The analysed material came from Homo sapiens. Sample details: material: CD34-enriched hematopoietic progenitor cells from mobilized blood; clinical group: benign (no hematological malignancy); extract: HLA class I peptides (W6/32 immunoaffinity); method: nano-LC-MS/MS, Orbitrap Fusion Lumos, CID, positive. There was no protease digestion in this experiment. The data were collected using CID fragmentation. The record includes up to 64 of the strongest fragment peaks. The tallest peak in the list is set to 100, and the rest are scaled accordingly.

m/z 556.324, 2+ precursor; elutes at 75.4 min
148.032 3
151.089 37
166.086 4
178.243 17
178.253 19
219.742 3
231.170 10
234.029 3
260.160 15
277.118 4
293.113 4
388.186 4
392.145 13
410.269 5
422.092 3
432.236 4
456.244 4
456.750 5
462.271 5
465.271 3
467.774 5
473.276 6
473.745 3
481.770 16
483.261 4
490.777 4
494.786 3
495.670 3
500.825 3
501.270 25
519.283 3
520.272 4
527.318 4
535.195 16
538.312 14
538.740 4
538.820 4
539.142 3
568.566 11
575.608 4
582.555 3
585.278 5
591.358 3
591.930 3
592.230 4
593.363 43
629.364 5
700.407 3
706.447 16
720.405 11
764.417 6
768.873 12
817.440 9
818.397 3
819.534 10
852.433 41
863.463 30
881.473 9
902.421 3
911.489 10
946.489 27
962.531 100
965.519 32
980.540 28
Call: EYLLKAYVL (almost certain)
Molecular formula: C55H86N10O14; Matched intensity: 46%; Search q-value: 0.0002; From protein: ER degradation-enhancing alpha-mannosidase-like protein 3 (EDEM3, Q9BZQ6); Species: Homo sapiens; Neutral mass: 1110.633 Da; Residues whose order the peaks leave open: E1-Y2, A6-Y7
Fragment matches:
mz,ion
231.170,y2
293.113,b2
388.186,b3-H2O
410.269,y7++
432.236,b7-H2O++
462.271,int(KAYV)
465.271,y4
481.770,b8-H2O++
490.777,b8++
501.270,b4-H2O
519.283,b4
593.363,y5
629.364,b5-H2O
700.407,b6-H2O
706.447,y6
819.534,y7
863.463,b7-H2O
881.473,b7
962.531,b8-H2O
980.540,b8